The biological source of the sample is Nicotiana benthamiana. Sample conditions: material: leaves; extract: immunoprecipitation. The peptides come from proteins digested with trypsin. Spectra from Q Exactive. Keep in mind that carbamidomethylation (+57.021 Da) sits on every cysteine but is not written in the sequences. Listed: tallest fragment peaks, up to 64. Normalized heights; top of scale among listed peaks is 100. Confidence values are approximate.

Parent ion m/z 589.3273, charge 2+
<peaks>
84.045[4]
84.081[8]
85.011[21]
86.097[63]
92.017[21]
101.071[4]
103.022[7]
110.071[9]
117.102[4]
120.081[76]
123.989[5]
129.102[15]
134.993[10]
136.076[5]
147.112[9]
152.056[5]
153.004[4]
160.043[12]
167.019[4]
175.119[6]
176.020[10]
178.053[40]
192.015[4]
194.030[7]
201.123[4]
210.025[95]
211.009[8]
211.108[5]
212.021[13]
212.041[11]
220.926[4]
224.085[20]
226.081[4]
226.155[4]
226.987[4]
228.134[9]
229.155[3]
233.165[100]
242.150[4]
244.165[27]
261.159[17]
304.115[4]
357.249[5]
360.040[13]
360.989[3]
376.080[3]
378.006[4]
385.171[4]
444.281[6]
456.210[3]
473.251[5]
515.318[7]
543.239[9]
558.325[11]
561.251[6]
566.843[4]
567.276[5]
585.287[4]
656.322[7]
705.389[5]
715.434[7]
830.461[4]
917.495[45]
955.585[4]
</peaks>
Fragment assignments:
147.112  y1 +K
244.165  y2 +P
357.249  y3 +L
444.281  y4 +S
515.318  y5 +A
715.434  y7 +TV
830.461  y8 +D
917.495  y9 +S
261.159  b2 +FI
129.102  y1-H2O
226.155  y2-H2O
233.165  a2
201.123  internal-IS
304.115  internal-SDT
84.081  immonium K-NH3
86.097  immonium L/I
120.081  immonium F
Peptide: FISDTVASLPK
Confidence: 99%
Mods: none | Elemental formula: C54H88N12O17 | Monoisotopic mass: 1176.6390 Da | Order taken from the database: F1-I2, T5-V6